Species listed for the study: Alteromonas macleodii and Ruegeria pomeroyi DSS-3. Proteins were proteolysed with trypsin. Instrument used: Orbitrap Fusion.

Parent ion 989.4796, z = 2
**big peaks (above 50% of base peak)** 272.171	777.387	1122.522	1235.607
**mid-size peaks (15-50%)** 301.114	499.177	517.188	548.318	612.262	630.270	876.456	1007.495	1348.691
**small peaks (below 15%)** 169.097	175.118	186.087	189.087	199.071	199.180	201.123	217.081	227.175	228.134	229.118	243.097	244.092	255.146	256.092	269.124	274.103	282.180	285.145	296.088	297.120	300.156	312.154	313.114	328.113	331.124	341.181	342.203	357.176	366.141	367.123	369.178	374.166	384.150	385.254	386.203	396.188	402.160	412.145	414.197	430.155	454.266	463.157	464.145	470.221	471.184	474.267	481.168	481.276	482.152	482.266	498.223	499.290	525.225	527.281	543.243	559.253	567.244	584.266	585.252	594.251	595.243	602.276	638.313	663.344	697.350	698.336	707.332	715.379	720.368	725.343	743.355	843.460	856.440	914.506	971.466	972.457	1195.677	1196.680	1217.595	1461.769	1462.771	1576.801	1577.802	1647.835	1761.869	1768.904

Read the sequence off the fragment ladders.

Neutral precursor mass: 1976.945 Da, from m/z 989.4796 at charge 2+.

Here is the y series, read from the C-terminus and starting from water plus a proton (19.018):
y1 175.118: +156.100 = R
y2 272.171: +97.053 = P
y3 385.254: +113.083 = L/I
y4 548.318: +163.064 = Y
y5 663.344: +115.026 = D
y6 720.368: +57.024 = G
y7 777.387: +57.019 = G
y8 876.456: +99.069 = V
y9 1007.495: +131.039 = M
y10 1122.522: +115.027 = D
y11 1235.607: +113.085 = L/I
y12 1348.691: +113.084 = L/I
y13 1461.769: +113.078 = L/I
y14 1576.801: +115.032 = D
y15 1647.835: +71.034 = A
y(n) 1761.869: +114.034 = possibly N, or G + G
What remains between the final y ion and the whole peptide (MH+)? 216.08 = a gap that may be D + T, or E + S (this step gives no order)

Here is the b series, read from the N-terminus and starting from a proton (1.007):
b2 217.081: +216.074 = a gap that may be D + T, or E + S (this step gives no order)
b3 274.103: +57.022 = G
b4 331.124: +57.021 = G
b5 402.160: +71.036 = A
b6 517.188: +115.028 = D
b7 630.270: +113.082 = L/I
b8 743.355: +113.085 = L/I
b9 856.440: +113.085 = L/I
b10 971.466: +115.026 = D

Putting the steps together: [gap 216.074]GGADLLLDMVGGDYLPR. This is not a full sequence. Mass does not tell L from I, so L stands for either.

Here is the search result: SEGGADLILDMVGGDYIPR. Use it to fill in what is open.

- SE: calculated 216.075, observed 216.074
Its calculated mass is 1976.951 Da, and the precursor gives 1976.945.

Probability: 0.99
Peaks accounted for:
y1	175.12
y2	272.17
y3	385.25
y4	548.32
y5	663.34
y6	720.37
y7	777.39
y8	876.46
y9	1007.50
y10	1122.52
y11	1235.61
y12	1348.69
y13	1461.77
y14	1576.80
y15	1647.84
y17	1761.87
b2	217.08
b3	274.10
b4	331.12
b5	402.16
b6	517.19
b7	630.27
b8	743.36
b9	856.44
b10	971.47
y2-NH3	255.15
y11-H2O	1217.60
b2-H2O	199.07
b3-H2O	256.09
b4-H2O	313.11
b5-H2O	384.15
b6-H2O	499.18
b7-H2O	612.26
b8-H2O	725.34
a2	189.09
a5	374.17
a7	602.28
int(GGA)	186.09
int(LI-CO)	199.18
int(DL-CO)	201.12
int(LI)	227.18
int(DL)	229.12
int(EGG)	244.09
int(ADL)	300.16
int(GGAD)	301.11
int(DLI)	342.20
int(GADL)	357.18
y13 iso1	1462.77
y14 iso1	1577.80